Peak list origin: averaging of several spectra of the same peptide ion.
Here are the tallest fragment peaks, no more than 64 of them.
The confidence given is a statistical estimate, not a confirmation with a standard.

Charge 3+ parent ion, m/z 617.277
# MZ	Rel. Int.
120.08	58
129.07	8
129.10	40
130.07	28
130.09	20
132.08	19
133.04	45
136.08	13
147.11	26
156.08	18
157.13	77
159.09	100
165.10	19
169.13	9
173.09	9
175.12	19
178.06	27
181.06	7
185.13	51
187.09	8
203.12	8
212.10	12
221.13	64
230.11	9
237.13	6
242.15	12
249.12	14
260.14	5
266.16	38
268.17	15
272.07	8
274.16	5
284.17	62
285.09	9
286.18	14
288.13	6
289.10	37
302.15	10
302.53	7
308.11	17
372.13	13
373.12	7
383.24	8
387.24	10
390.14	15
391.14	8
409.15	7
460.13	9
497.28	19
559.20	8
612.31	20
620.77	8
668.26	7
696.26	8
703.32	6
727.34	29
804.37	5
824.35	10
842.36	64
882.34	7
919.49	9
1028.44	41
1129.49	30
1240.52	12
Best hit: LATFC(+57.02)QTWDDDNVHK - 0.99
Modifications: carbamidomethylation on C5 | Calculated monoisotopic mass: 1848.8101 Da | Backbone bonds with an ion: 11 of 14 | Order not fixed by the main ion series: L1-A2, F4-Q6
Matched peaks: y1+ +K = 147.11; y2+ +H = 284.17; y3+ +V = 383.24; y4+ +N = 497.28; y5+ +D = 612.31; y6+ +D = 727.34; y7+ +D = 842.36; y8+ +W = 1028.44; y9+ +T = 1129.49; b2+ +LA = 185.13; b3+ +T = 286.18; y1-H2O+ = 129.10; y1-NH3+ = 130.09; y2-H2O+ = 266.16; y7-H2O+ = 824.35; y10-NH3+ = 1240.52; y10-NH3++ = 620.77; b3-H2O+ = 268.17; b6-H2O+ = 703.32; b7-H2O+ = 804.37; a2+ = 157.13; int. AT = 173.09; int. QT-H2O = 212.10; int. TF-CO = 221.13; int. QT = 230.11; int. VH = 237.13; int. TF = 249.12; int. TW-CO = 260.14; int. TW = 288.13; int. C(+57.02)Q = 289.10; int. FC(+57.02) = 308.11; int. C(+57.02)QT-H2O = 372.13; int. C(+57.02)QT = 390.14; int. TFC(+57.02)-H2O = 391.14; int. TFC(+57.02) = 409.15; int. DDDN = 460.13; Imm-F = 120.08; Imm-C(cam) = 133.04; Imm-W = 159.09

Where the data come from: The sample derives from Escherichia coli. Fragmented using HCD.